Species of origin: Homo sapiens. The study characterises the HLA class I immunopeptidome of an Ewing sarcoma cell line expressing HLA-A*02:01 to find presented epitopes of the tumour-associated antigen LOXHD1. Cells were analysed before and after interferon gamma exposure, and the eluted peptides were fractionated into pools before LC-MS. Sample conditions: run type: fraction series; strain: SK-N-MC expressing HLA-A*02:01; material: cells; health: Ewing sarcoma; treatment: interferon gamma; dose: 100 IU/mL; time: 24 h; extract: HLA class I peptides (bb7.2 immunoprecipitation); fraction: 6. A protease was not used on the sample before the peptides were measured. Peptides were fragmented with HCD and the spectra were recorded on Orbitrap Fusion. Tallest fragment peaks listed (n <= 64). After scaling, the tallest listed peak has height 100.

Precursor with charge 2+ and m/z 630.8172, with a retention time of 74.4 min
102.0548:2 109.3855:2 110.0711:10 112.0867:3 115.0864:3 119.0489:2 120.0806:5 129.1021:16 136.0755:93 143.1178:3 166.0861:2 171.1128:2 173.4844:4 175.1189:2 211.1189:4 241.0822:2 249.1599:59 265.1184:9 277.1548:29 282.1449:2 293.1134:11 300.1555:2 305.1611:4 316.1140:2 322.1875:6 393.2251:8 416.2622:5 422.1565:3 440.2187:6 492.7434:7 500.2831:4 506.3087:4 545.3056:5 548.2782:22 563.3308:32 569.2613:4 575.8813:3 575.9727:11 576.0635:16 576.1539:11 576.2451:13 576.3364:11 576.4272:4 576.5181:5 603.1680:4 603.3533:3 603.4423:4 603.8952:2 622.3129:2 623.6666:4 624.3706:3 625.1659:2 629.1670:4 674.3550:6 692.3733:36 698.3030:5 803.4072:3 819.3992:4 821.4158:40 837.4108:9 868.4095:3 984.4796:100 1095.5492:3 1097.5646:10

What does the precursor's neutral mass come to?
Computed: 1259.620 Da. Method: (m/z − 1.00728) × 2.

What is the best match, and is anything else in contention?
YLYEEGLARF (confidence 99%)

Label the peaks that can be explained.
102.0548 imm. E, 112.0867 imm. R-NH3, 120.0806 imm. F, 136.0755 imm. Y, 143.1178 int(GL-CO), 166.0861 y1, 171.1128 int(GL), 249.1599 a2, 265.1184 int(YE-CO), 277.1548 b2, 282.1449 int(EGL-H2O), 293.1134 int(YE), 300.1555 int(EGL), 305.1611 y2-NH3, 316.1140 int(EEG), 322.1875 y2, 393.2251 y3, 422.1565 int(YEE), 440.2187 b3, 492.7434 y8^2, 506.3087 y4, 548.2782 b9^2, 563.3308 y5, 569.2613 b4, 692.3733 y6, 698.3030 b5, 803.4072 y7-H2O, 821.4158 y7, 868.4095 b7, 984.4796 y8, 1095.5492 b9, 1097.5646 y9